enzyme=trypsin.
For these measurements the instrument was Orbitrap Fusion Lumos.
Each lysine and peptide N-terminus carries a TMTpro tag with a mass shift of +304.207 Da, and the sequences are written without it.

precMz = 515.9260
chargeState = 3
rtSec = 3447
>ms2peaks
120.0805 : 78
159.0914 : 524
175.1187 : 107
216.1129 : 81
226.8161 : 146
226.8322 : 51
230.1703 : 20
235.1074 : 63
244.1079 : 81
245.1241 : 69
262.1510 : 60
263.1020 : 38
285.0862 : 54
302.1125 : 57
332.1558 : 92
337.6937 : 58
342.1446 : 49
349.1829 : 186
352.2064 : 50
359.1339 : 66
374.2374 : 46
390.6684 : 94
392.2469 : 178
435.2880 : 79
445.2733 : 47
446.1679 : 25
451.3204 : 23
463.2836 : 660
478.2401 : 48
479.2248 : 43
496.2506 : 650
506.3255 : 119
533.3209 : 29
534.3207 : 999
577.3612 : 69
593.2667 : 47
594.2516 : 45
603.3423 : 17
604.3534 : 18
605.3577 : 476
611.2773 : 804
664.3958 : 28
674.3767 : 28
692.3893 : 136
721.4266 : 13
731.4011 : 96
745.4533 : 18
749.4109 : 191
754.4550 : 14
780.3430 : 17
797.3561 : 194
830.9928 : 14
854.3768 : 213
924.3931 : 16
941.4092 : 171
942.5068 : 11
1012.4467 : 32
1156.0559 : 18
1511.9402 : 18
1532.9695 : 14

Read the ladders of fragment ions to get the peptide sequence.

Given a precursor m/z of 515.9260 and a charge of 3+, the neutral mass equals 1544.756 Da.

y ladder, starting at 19.018 for water plus a proton, read from the C-terminus:
y1 175.1187: +156.1009 = R
y2 262.1510: +87.0323 = S
y3 349.1829: +87.0319 = S
y4 496.2506: +147.0677 = F
y5 611.2773: +115.0267 = D
y6 797.3561: +186.0788 = W
y7 854.3768: +57.0207 = G
y8 941.4092: +87.0324 = S
y9 1012.4467: +71.0375 = A
From the final y ion to the full peptide (MH+): 533.32 = possibly Q + T, after taking off the terminal +304.21 (order not shown)

b series, reading in from the N-terminus, initial value a proton (1.007):
b1 392.2469: +391.2396 = S with the terminal +304.21
b2 463.2836: +71.0367 = A
b3 534.3207: +71.0371 = A
b4 605.3577: +71.0370 = A
b5 692.3893: +87.0316 = S
b6 749.4109: +57.0216 = G

For the matched peptide, SAAASGWDFSSR, the calculated mass is 1544.754 Da.

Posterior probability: 99%
Fragment ions: 120.0805 imm(F), 159.0914 imm(W), 175.1187 y1, 216.1129 int GW-CO, 235.1074 int FS, 244.1079 int GW, 245.1241 y2-NH3, 262.1510 y2, 263.1020 int DF, 302.1125 int WD, 332.1558 y3-NH3, 349.1829 y3, 359.1339 int GWD, 390.6684 y6-NH3^2, 392.2469 b1, 435.2880 a2, 445.2733 b2-H2O, 446.1679 int SGWD, 463.2836 b2, 478.2401 y4-H2O, 479.2248 y4-NH3, 496.2506 y4, 506.3255 a3, 534.3207 b3, 577.3612 a4, 593.2667 y5-H2O, 594.2516 y5-NH3, 605.3577 b4, 611.2773 y5, 664.3958 a5, 674.3767 b5-H2O, 692.3893 b5, 731.4011 b6-H2O, 749.4109 b6, 797.3561 y6, 854.3768 y7, 941.4092 y8, 1012.4467 y9